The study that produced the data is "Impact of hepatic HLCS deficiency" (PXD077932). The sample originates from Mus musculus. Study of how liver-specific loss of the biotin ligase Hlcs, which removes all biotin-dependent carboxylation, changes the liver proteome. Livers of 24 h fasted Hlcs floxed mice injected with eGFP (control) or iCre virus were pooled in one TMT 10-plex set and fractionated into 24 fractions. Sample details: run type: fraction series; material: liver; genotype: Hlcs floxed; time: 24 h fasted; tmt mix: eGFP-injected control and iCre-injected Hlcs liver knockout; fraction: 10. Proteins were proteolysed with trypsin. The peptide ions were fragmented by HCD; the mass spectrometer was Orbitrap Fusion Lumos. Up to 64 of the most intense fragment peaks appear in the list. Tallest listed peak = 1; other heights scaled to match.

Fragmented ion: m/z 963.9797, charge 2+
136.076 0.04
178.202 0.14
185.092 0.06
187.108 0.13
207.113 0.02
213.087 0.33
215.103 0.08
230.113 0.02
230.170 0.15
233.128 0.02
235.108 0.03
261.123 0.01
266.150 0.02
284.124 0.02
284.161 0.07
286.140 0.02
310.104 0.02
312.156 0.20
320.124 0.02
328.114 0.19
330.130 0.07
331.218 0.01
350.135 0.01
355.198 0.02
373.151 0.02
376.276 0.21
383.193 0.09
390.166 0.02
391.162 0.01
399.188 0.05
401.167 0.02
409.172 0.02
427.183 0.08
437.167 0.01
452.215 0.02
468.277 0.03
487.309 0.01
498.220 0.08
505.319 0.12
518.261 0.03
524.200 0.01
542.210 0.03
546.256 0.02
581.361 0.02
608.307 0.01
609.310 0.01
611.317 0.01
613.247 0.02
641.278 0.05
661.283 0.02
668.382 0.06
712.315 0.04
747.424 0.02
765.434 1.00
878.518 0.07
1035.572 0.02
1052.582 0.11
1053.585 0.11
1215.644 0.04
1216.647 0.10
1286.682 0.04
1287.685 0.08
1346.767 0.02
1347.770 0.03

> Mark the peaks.
immonium Y 136.076, internal DP-CO 185.092, a2 187.108, internal AY-CO 207.113, internal DP 213.087, b2 215.103, cleaved tag 230.170, internal PY-CO 233.128, internal AY 235.108, internal PY 261.123, internal DVA 286.140, internal VDP 312.156, internal DPD 328.114, b3 330.130, y1 376.276, internal PDVA 383.193, internal PYE 390.166, a4 399.188, b4-H2O 409.172, b4 427.183, y2-H2O 487.309, y2 505.319, b5-H2O 524.200, b5 542.210, internal PDVAY 546.256, b6 641.278, y3 668.382, b7 712.315, y4-H2O 747.424, y4 765.434, y5 878.518, y7 1052.582, y7 13C 1053.585, y8 1215.644, y9 1286.682

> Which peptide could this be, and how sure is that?
* DVDPDVAYSSIPYEK(+229.16) (99%)

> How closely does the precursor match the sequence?
theoretical_mz=963.9803; error=-0.7 ppm.

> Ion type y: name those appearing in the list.
y1, y2, y3, y4, y5, y7, y8 and y9.